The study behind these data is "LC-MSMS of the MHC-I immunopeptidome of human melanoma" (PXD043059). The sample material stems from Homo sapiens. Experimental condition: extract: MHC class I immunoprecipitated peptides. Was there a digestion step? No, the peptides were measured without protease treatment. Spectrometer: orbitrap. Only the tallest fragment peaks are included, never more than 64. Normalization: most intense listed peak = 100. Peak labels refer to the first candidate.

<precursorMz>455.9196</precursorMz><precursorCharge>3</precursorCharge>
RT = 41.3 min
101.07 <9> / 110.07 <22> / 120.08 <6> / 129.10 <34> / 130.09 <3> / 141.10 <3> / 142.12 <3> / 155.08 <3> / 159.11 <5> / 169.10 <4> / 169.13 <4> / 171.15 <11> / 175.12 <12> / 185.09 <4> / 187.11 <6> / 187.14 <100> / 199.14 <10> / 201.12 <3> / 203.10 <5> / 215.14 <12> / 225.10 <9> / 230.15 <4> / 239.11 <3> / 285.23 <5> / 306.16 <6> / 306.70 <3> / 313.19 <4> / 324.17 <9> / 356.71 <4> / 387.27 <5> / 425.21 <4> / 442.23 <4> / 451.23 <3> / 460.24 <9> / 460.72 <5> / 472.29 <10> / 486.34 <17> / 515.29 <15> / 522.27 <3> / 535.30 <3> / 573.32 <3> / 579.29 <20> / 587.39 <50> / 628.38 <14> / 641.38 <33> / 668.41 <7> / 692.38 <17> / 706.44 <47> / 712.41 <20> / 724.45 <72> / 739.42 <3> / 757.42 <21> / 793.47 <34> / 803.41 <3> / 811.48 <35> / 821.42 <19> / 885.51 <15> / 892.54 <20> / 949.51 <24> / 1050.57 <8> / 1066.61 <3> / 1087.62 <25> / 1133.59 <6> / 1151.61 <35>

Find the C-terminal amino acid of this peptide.
Arginine, R.

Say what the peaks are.
175.12 = y1 +R, 522.27 = y4 +TVM[Oxidation], 579.29 = y5 +G, 692.38 = y6 +L, 821.42 = y7 +E, 949.51 = y8 +K, 1050.57 = y9 +T, 1151.61 = y10 +T, 215.14 = b2 +TI, 515.29 = y5-64, 628.38 = y6-64, 757.42 = y7-64, 803.41 = y7-18, 1133.59 = y10-18, 187.14 = a2, 460.24 = TTKE internal

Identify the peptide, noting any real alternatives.
TITTKELGTVM[Oxidation]R [high]
Another precursor seems to contribute: VSHTVVLR (2+), giving 187.11 = b2, 324.17 = b3, 387.27 = y3, 425.21 = b4, 486.34 = y4, 587.39 = y5, 724.45 = y6, 811.48 = y7